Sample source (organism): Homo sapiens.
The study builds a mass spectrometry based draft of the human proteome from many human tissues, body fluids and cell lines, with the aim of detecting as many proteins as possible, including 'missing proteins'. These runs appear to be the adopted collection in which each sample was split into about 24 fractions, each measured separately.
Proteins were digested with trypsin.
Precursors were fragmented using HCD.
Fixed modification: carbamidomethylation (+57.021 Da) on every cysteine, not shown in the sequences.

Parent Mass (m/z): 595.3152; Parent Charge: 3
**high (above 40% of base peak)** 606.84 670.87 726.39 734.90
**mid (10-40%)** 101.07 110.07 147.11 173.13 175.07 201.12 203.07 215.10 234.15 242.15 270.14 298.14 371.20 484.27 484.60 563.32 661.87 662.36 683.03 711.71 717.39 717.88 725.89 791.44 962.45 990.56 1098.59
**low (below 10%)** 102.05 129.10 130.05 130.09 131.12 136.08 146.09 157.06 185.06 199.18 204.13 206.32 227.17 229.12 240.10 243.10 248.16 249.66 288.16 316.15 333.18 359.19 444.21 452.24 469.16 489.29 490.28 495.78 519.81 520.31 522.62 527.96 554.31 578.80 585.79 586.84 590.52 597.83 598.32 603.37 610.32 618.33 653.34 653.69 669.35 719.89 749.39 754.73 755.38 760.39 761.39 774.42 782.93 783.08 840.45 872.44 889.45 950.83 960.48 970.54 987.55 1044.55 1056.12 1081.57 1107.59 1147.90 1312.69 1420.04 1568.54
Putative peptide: DSLQQSSGRIDIIHSK, 0.99
Modifications: none
Molecular formula: C74H126N24O27
Calculated monoisotopic mass: 1782.9224 Da
Explained intensity: 63%
Organism: Homo sapiens
Matched peaks: 101.07 Q immonium, 110.07 H immonium, 129.10 y1-H2O, 130.09 y1-NH3, 147.11 y1, 173.13 int(SL-CO), 175.07 a2, 185.06 b2-H2O, 199.18 int(II-CO), 201.12 int(SL), 203.07 b2, 227.17 int(II), 229.12 int(ID), 234.15 y2, 242.15 int(LQ), 288.16 a3, 298.14 b3-H2O, 316.15 b3, 371.20 y3, 444.21 b4, 519.81 y9++, 527.96 y14+++, 563.32 y10++, 597.83 y11-H2O++, 598.32 y11-NH3++, 606.84 y11++, 661.87 y12-H2O++, 662.36 y12-NH3++, 670.87 y12++, 725.89 y13-H2O++, 726.39 y13-NH3++, 734.90 y13++, 782.93 y14-NH3++, 791.44 y14++